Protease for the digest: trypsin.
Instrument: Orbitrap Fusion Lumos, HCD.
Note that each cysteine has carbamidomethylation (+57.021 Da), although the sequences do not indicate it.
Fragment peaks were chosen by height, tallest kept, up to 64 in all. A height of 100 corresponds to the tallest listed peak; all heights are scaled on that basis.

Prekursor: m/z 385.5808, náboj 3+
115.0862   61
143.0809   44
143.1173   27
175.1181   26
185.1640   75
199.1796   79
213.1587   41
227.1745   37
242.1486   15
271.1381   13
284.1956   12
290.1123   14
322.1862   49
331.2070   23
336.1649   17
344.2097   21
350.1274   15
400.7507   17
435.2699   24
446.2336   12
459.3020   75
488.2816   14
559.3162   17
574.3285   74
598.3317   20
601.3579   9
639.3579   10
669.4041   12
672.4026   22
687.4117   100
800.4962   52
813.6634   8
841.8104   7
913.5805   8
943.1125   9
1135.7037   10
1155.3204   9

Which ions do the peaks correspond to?
459.30 = y4+, 574.33 = y5+ +D, 687.41 = y6+ +L, 344.21 = y6++, 800.50 = y7+ +I, 400.75 = y7++, 913.58 = y8+ +I, 143.08 = b2+ +AA, 242.15 = b3+ +V, 669.40 = y6-H2O+, 115.09 = a2+, 185.16 = int VI-CO, 199.18 = int II-CO, 213.16 = int VI, 227.17 = int II, 284.20 = int AVI

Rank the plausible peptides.
AAVIILDGVRK
ID confidence: near certain